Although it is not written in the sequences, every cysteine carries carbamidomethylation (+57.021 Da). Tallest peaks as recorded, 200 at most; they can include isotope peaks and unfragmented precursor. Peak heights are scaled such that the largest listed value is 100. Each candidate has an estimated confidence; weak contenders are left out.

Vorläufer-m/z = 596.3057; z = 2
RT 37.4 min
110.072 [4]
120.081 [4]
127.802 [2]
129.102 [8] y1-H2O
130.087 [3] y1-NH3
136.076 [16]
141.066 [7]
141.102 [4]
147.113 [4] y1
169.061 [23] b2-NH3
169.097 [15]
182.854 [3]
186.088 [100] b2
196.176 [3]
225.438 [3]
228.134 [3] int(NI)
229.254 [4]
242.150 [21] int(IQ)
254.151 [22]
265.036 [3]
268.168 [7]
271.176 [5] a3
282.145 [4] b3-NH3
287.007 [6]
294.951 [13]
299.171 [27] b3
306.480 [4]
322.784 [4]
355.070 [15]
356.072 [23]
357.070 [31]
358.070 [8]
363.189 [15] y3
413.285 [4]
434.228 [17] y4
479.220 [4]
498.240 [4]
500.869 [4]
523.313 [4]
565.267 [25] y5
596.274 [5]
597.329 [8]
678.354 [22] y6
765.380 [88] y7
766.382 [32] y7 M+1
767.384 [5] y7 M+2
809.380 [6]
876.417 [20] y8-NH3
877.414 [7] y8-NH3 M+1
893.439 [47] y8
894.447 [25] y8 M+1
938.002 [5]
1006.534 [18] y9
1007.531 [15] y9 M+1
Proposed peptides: {"ANIQSIMASEK": 0.99}
Mods: none
Elemental formula: C49H86N14O18S
Theoretical neutral mass: 1190.5965 Da
Matched intensity: 69%
Bond coverage: 8 of 10
Protein: Exocyst complex component 1 (EXOC1, Q9NV70)
Organism: Homo sapiens
Precursor neutral mass: 1190.597 Da
Residues the ladder does not order: A1-N2, S9-E10

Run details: The sample was obtained from Homo sapiens. Ions fragmented via HCD.